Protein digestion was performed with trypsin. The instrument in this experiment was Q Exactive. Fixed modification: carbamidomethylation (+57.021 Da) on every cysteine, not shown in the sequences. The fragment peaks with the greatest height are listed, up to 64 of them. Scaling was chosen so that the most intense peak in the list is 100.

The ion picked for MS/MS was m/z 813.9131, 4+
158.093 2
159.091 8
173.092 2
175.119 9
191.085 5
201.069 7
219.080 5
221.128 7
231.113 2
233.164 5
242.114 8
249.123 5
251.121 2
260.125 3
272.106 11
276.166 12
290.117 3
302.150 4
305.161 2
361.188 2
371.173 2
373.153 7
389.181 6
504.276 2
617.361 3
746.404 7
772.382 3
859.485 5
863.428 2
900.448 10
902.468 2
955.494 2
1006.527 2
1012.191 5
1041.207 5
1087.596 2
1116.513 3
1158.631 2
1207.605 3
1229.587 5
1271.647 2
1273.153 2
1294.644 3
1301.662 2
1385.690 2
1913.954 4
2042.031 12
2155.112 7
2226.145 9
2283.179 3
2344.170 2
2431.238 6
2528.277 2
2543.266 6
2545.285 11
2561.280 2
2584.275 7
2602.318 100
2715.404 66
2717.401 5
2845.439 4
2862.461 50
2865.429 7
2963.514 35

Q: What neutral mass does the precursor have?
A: 3251.623 Da; that is (m/z − 1.00728) times 4.

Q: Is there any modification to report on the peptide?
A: Nope.

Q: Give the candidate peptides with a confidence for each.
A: {"MSATFIGNSTAIQELFRRISEQFTAMFR": "almost certain"}

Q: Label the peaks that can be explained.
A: 175.119: y1, 772.382: y6, 900.448: y7, 1116.513: y9, 1229.587: y10, 1385.690: y11, 2431.238: y20, 2545.285: y21, 1273.153: y21²⁺, 2602.318: y22, 1301.662: y22²⁺, 2715.404: y23, 2862.461: y24, 2963.514: y25, 1012.191: y26³⁺, 1041.207: y27³⁺, 219.080: b2, 290.117: b3, 158.093: y1-NH3, 305.161: y2-NH3, 1913.954: y15-NH3, 2042.031: y16-NH3, 2155.112: y17-NH3, 2226.145: y18-NH3, 1207.605: y20-NH3²⁺, 2528.277: y21-NH3, 2845.439: y24-NH3, 201.069: b2-H2O, 272.106: b3-H2O, 373.153: b4-H2O, 191.085: a2, 173.092: int(AT), 221.128: int(TF-CO), 231.113: int(TF-H2O), 242.114: int(SAT-H2O), 249.123: int(TF), 260.125: int(SAT)